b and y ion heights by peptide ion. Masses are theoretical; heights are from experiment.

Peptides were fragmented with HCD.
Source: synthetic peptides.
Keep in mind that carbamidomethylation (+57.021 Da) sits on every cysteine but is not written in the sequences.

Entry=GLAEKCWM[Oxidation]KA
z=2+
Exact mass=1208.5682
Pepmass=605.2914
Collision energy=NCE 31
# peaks
  171.11: 1.00 = b(2)
  218.15: 0.70 = y(2)
  242.15: 0.53 = b(3)
  365.19: 0.25 = y(3)
  371.19: 0.17 = b(4)
  420.20: 0.16 = y(6)^2+
  484.72: 0.19 = y(7)^2+
  499.29: 0.06 = b(5)
  520.24: 0.83 = y(8)^2+
  551.26: 0.20 = y(4)
  576.78: 0.17 = y(9)^2+
  659.32: 0.21 = b(6)
  711.30: 0.47 = y(5)
  839.39: 0.51 = y(6)
  845.40: 0.27 = b(7)
  968.43: 0.45 = y(7)
  992.43: 0.37 = b(8)
  1039.47: 0.68 = y(8)

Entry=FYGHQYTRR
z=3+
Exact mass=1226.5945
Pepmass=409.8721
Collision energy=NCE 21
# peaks
  311.14: 0.05 = b(2)
  362.20: 0.02 = y(5)^2+
  430.73: 0.05 = y(6)^2+
  459.24: 1.00 = y(7)^2+
  540.77: 0.48 = y(8)^2+

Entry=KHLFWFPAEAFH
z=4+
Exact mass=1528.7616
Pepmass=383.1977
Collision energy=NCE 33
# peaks
  156.08: 1.00 = y(1)
  263.66: 0.02 = b(4)^2+
  266.16: 0.04 = b(2)
  303.15: 0.18 = y(2)
  336.16: 0.02 = y(6)^2+
  356.70: 0.04 = b(5)^2+
  374.18: 0.11 = y(3)
  379.25: 0.03 = b(3)
  430.23: 0.11 = b(6)^2+
  478.76: 0.02 = b(7)^2+
  503.22: 0.09 = y(4)
  526.31: 0.06 = b(4)
  574.26: 0.06 = y(5)
  671.31: 0.01 = y(6)
  712.39: 0.07 = b(5)
  859.46: 0.03 = b(6)

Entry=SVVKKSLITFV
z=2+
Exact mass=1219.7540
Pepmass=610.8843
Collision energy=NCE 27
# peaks
  118.09: 0.08 = y(1)
  187.11: 0.84 = b(2)
  265.15: 1.00 = y(2)
  286.18: 0.16 = b(3)
  366.20: 0.26 = y(3)
  478.81: 0.16 = b(9)^2+
  517.83: 0.42 = y(9)^2+
  542.37: 0.13 = b(5)
  552.34: 0.45 = b(10)^2+
  629.40: 0.08 = b(6)
  742.48: 0.18 = b(7)
  807.50: 0.21 = y(7)
  855.57: 0.82 = b(8)
  935.59: 0.32 = y(8)
  956.61: 0.53 = b(9)
  1034.66: 0.32 = y(9)
  1103.68: 0.11 = b(10)

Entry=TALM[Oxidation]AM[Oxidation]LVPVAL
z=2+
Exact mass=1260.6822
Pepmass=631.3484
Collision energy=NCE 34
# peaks
  132.10: 0.71 = y(1)
  173.09: 0.12 = b(2)
  203.14: 0.89 = y(2)
  286.18: 0.19 = b(3)
  302.21: 0.06 = y(3)
  399.26: 1.00 = y(4)
  433.21: 0.18 = b(4)
  498.33: 0.04 = y(5)
  504.25: 0.19 = b(5)
  651.28: 0.60 = b(6)
  764.37: 0.70 = b(7)
  863.44: 0.54 = b(8)
  960.49: 0.06 = b(9)

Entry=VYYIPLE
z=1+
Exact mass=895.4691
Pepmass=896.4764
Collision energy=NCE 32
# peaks
  148.06: 0.01 = y(1)
  261.14: 0.15 = y(2)
  263.14: 1.00 = b(2)
  358.20: 0.73 = y(3)
  426.20: 0.62 = b(3)
  471.28: 0.07 = y(4)
  539.29: 0.02 = b(4)
  636.34: 0.01 = b(5)

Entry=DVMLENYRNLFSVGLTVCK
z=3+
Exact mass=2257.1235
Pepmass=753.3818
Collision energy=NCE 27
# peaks
  136.08: 0.17 = immonium Y
  147.11: 0.17 = y(1)
  215.10: 0.52 = b(2)
  307.14: 0.17 = y(2)
  346.14: 0.38 = b(3)
  406.21: 0.07 = y(3)
  459.23: 0.07 = b(4)
  507.26: 0.17 = y(4)
  568.26: 0.10 = b(9)^2+
  588.27: 0.07 = b(5)
  620.34: 0.17 = y(5)
  624.81: 0.21 = b(10)^2+
  677.37: 0.55 = y(6)
  776.43: 0.28 = y(7)
  835.94: 0.28 = y(14)^2+
  863.47: 0.62 = y(8)
  900.46: 0.76 = y(15)^2+
  957.00: 0.66 = y(16)^2+
  1010.53: 0.31 = y(9)
  1022.52: 1.00 = y(17)^2+
  1135.52: 0.17 = b(9)
  1248.60: 0.21 = b(10)